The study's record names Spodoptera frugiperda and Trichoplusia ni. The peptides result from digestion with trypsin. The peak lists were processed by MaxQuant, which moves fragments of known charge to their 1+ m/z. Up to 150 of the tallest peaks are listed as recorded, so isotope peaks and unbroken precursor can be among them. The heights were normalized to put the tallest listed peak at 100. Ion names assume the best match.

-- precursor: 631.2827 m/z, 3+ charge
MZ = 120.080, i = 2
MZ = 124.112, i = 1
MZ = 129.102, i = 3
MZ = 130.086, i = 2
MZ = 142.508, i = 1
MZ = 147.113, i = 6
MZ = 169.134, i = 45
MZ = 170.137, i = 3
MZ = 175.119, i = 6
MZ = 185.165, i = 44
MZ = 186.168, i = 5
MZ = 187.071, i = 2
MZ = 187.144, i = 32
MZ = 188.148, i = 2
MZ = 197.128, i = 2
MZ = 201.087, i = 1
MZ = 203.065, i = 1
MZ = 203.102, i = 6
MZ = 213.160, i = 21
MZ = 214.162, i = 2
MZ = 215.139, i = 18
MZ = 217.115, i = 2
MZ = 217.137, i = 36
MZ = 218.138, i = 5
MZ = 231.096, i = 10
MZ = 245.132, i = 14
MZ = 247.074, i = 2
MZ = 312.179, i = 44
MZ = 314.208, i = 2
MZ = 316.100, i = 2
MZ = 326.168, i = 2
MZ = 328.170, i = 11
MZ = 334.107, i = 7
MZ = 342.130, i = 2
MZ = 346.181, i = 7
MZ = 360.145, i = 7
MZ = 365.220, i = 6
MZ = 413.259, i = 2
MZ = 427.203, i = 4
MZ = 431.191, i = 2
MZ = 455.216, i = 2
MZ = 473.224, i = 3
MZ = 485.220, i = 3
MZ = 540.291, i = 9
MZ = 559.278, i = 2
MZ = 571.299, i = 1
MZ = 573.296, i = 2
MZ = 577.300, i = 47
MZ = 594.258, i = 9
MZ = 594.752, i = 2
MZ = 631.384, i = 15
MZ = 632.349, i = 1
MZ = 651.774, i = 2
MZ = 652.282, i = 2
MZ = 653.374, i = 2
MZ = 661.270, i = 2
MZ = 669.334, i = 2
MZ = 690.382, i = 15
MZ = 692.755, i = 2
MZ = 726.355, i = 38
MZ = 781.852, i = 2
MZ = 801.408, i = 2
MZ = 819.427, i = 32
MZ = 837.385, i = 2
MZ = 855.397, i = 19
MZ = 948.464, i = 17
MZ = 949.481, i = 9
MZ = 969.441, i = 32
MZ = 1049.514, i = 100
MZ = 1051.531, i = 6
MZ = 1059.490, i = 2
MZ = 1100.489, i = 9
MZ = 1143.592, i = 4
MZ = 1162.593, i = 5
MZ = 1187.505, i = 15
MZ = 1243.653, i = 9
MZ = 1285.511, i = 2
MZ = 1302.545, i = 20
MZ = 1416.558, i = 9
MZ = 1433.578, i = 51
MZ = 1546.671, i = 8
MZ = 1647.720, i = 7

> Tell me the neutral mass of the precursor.
It is 1890.826 Da, since (m/z − 1.00728) × 3 gives that value.

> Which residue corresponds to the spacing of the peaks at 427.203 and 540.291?
The distance between the peaks is 113.088, which fits the residue mass of leucine or isoleucine (L/I), 113.084.

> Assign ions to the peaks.
  175.119 y1 +R
  312.179 y2 +H
  427.203 y3 +D
  540.291 y4 +L
  669.334 y5 +E
  726.355 y6 +G
  855.397 y7 +E
  969.441 y8 +N
  485.220 y8^2
  1100.489 y9 +M
  1187.505 y10 +S
  594.258 y10^2
  1302.545 y11 +D
  651.774 y11^2
  1433.578 y12 +M
  1546.671 y13 +I
  1647.720 y14 +T
  245.132 b2 +LM
  346.181 b3 +T
  326.168 y5-H2O^2
  837.385 y7-H2O
  1285.511 y11-NH3
  1416.558 y12-NH3
  328.170 b3-H2O
  217.137 a2
  187.071 internal EG
  187.144 internal TI-CO
  197.128 internal TI-H2O
  203.065 internal DS
  215.139 internal TI
  247.074 internal MD
  334.107 internal MDS
  188.148 internal TI-CO iso1
  218.138 a2 iso1
  652.282 y11^2 iso1

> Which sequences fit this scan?
  LMTIMDSMNEGELDHR, probability 99%